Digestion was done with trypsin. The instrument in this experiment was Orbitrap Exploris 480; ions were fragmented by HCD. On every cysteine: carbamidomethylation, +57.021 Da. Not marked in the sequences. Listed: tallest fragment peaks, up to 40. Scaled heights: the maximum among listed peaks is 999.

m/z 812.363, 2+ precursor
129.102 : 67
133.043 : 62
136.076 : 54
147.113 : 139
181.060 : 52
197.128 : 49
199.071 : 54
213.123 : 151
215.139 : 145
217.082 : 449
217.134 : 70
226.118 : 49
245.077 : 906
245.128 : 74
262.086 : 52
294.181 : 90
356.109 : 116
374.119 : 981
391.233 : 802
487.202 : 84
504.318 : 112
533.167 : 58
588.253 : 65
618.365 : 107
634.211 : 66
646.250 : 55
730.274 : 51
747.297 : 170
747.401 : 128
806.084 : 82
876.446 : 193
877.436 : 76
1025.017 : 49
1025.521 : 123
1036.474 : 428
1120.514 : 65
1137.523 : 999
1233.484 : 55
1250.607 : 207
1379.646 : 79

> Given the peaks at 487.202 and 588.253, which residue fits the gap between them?
Here the gap is 101.051, a match for threonine (T) with its residue mass of 101.048.

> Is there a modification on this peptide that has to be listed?
Negative.

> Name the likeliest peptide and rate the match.
DEEITCEENLPFK (almost certain)

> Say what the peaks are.
147.113 [y1]; 294.181 [y2]; 391.233 [y3]; 504.318 [y4]; 618.365 [y5]; 747.401 [y6]; 876.446 [y7]; 1036.474 [y8]; 1137.523 [y9]; 1250.607 [y10]; 1379.646 [y11]; 245.077 [b2]; 374.119 [b3]; 487.202 [b4]; 588.253 [b5]; 1233.484 [b10]; 129.102 [y1-H2O]; 356.109 [b3-H2O]; 730.274 [b6-H2O]; 217.082 [a2]; 197.128 [internal-IT-H2O]; 215.139 [internal-IT]; 217.134 [internal-PF-CO]; 245.128 [internal-PF]; 262.086 [internal-TC]; 533.167 [internal-CEEN]; 133.043 [C(cam) immonium]

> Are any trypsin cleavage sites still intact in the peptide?
None present.

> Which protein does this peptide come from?
thioglucosidase (HID58_080263, A0ABQ7Y620, Brassica napus), residues 30 to 42 (shared; other genes: 3).

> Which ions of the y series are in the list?
y1, y2, y3, y4, y5, y6, y7, y8, y9, y10 and y11.

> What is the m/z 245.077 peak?
Ion b2 is the peak at m/z 245.077: the first 2 residues (DE), charge 1+.